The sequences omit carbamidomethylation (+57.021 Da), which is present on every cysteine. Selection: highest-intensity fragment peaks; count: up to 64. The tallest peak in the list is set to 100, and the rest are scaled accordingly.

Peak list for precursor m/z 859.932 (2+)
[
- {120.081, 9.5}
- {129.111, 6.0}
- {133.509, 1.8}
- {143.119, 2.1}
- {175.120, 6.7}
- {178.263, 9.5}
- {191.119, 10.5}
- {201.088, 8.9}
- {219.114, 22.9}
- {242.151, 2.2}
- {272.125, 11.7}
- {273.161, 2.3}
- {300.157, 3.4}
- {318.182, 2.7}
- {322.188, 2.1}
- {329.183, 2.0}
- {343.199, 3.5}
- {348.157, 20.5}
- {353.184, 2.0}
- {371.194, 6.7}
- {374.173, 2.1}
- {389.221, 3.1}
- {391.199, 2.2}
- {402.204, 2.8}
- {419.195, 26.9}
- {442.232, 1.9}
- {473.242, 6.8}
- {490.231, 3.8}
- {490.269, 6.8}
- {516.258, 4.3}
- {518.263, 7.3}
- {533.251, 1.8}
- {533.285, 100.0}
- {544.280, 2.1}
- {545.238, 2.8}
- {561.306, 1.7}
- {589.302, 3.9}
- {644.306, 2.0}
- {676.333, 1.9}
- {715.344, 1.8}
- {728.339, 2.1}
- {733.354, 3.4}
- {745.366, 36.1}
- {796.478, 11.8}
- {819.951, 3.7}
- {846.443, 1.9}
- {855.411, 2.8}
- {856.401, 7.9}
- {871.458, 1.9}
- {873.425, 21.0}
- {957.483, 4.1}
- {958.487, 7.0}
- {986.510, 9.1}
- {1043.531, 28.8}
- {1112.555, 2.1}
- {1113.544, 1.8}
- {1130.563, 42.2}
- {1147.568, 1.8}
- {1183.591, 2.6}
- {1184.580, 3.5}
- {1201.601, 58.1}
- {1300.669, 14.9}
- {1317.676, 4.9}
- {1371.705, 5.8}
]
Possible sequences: {"FAEAVASGIQPDPNFR": 0.99}
Modifications: none; Chemical formula: C77H115N21O24; Calculated monoisotopic mass: 1717.8424 Da; Protein: Myo-inositol 2-dehydrogenase protein (thuBch, Q2K567); Protein positions: 308-323; Neutral mass: 1717.849 Da
Fragment annotation: {"120.081": "imm F", "175.120": "y1", "191.119": "a2", "201.088": "internal AE", "219.114": "b2", "242.151": "internal IQ", "272.125": "internal AEA", "300.157": "internal EAV", "322.188": "y2", "329.183": "internal AVAS", "348.157": "b3", "371.194": "internal AEAV", "391.199": "a4", "419.195": "b4", "490.269": "a5", "516.258": "y4-NH3", "518.263": "b5", "533.285": "y4", "561.306": "a6", "589.302": "b6", "676.333": "b7", "715.344": "b8-H2O", "728.339": "y6-NH3", "733.354": "b8", "745.366": "y6", "846.443": "b9", "855.411": "y7-H2O", "856.401": "y7-NH3", "873.425": "y7", "986.510": "y8", "1043.531": "y9", "1112.555": "y10-H2O", "1113.544": "y10-NH3", "1130.563": "y10", "1183.591": "y11-H2O", "1184.580": "y11-NH3", "1201.601": "y11", "1300.669": "y12", "1371.705": "y13"}

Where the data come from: The sample was prepared from Rhizobium etli CFN 42. Experimental condition: strain: CFN42; material: bacteroids from root nodules; setting: symbiosis with Phaseolus vulgaris; time: 18 days post-inoculation. The proteins had been digested by trypsin. Setup: LTQ, HCD.